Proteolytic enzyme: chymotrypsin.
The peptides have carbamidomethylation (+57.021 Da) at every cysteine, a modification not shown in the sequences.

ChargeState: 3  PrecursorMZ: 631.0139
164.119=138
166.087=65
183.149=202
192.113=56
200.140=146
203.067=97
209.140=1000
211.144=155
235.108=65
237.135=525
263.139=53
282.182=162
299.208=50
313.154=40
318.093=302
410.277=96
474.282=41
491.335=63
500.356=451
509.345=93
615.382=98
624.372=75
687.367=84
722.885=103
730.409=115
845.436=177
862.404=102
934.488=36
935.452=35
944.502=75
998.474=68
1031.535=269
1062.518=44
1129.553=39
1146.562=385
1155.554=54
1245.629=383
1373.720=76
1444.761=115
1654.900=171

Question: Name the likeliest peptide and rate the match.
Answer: HVPIAKVDSVDDDVRIL [99%]

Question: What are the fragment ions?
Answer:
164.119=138 [?]
166.087=65 [?]
183.149=202 [PI-CO internal]
192.113=56 [?]
200.140=146 [AK internal]
203.067=97 [DS internal]
209.140=1000 [a2]
211.144=155 [PI internal]
235.108=65 [?]
237.135=525 [b2]
263.139=53 [?]
282.182=162 [PIA internal]
299.208=50 [AKV internal]
313.154=40 [?]
318.093=302 [?]
410.277=96 [PIAK internal]
474.282=41 [?]
491.335=63 [?]
500.356=451 [y4]
509.345=93 [PIAKV internal]
615.382=98 [y5]
624.372=75 [PIAKVD internal]
687.367=84 [y12++]
722.885=103 [y13++]
730.409=115 [y6]
845.436=177 [y7]
862.404=102 [?]
934.488=36 [?]
935.452=35 [?]
944.502=75 [y8]
998.474=68 [?]
1031.535=269 [y9]
1062.518=44 [?]
1129.553=39 [?]
1146.562=385 [y10]
1155.554=54 [?]
1245.629=383 [y11]
1373.720=76 [y12]
1444.761=115 [y13]
1654.900=171 [y15]

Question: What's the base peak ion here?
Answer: m/z 209.140, ion a2, the first 2 residues (HV), charge 1+, minus CO.

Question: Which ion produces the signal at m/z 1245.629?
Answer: The annotation at m/z 1245.629 is y11, which stands for the last 11 residues (VDSVDDDVRIL), charge 1+.